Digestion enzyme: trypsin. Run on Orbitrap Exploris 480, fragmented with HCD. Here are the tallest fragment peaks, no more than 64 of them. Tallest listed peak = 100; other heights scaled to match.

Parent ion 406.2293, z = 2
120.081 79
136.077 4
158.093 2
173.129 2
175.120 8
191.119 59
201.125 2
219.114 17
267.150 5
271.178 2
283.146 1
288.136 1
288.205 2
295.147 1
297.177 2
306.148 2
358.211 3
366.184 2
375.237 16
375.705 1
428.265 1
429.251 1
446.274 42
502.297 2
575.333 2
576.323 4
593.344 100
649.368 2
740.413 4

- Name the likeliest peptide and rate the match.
  AFFASIR [secure]

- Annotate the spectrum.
  593.344,y5
120.081,immonium F
191.119,a2
446.274,y4
219.114,b2
375.237,y3
175.120,y1
267.150,int FF-28
740.413,y6
576.323,y5-17
358.211,y3-17
575.333,y5-18
271.178,y2-17
297.177,y5^2+
306.148,int FAS
158.093,y1-17
288.205,y2
366.184,b3
173.129,int SI-28
201.125,int SI
428.265,y4-18
295.147,int FF
429.251,y4-17
288.136,int FAS-18

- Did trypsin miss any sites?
  None.

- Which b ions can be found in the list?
  b2 and b3.